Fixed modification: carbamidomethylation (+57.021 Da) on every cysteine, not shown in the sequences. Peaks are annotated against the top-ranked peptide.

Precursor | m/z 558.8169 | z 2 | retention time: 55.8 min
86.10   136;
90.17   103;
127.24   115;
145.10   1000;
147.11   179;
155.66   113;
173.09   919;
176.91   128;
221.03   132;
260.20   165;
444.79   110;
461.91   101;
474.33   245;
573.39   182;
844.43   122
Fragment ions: {"147.11": "y1", "260.20": "y2", "474.33": "y4", "573.39": "y5", "173.09": "b2", "145.10": "a2", "86.10": "imm L/I"}
Best match: TAANDAVTLIK
How sure: almost certain, 99%
Also possible: none
Molecular formula: C48H85N13O17
Bonds covered: 5 of 10
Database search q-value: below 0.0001
Residues whose order the peaks leave open: T1-A2, A3-A6, T8-L9

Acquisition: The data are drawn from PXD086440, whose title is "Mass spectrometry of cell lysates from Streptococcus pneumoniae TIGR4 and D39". Organisms in this study: Streptococcus pneumoniae TIGR4 and Streptococcus pneumoniae D39. Sample details: strain: D39; genotype: wild type; material: cell lysate; extract: size-exclusion fractions 4-5, >10 kDa, SDS-PAGE band. enzyme=trypsin. Instrument of acquisition: Q Exactive HF.